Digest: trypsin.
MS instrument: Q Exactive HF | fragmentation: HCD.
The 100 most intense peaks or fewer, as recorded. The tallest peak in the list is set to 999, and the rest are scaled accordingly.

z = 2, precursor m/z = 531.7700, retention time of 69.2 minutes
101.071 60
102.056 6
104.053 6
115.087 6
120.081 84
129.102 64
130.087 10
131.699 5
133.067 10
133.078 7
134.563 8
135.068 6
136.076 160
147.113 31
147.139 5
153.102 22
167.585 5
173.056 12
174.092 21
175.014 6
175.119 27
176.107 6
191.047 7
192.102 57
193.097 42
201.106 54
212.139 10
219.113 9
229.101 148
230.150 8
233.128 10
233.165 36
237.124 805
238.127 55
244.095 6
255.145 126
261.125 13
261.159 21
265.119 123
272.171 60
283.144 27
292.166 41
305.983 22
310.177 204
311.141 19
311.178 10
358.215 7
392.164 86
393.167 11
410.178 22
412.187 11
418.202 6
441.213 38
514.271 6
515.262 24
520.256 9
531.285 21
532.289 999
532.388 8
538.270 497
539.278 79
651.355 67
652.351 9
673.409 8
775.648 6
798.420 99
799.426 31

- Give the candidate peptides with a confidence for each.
  TYFIPMYK
Reliability: 99%
Could also be: none

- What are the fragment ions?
  y1 at 147.113 | y2 at 310.177 | y3 at 441.213 | y4 at 538.270 | y5 at 651.355 | y6 at 798.420 | b2 at 265.119 | b3 at 412.187 | y1-H2O at 129.102 | y1-NH3 at 130.087 | y2-H2O at 292.166 | y4-H2O at 520.256 | y4-NH3(2+) at 261.125 | a2 at 237.124 | int PM-CO at 201.106 | int PM at 229.101 | int FI-CO at 233.165 | int FI at 261.159 | int YF-CO at 283.144 | int YF at 311.141 | int FIP at 358.215 | int PMY at 392.164 | imm. M at 104.053 | imm. F at 120.081 | imm. Y at 136.076 | a2 M+1 at 238.127 | y2 M+1 at 311.178 | int PMY M+1 at 393.167 | y4 M+1 at 539.278 | y6 M+1 at 799.426

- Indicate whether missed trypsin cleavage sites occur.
  None.

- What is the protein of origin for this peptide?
  Thioredoxin-disulfide reductase (trxB, Q186P9), residues 169 to 176.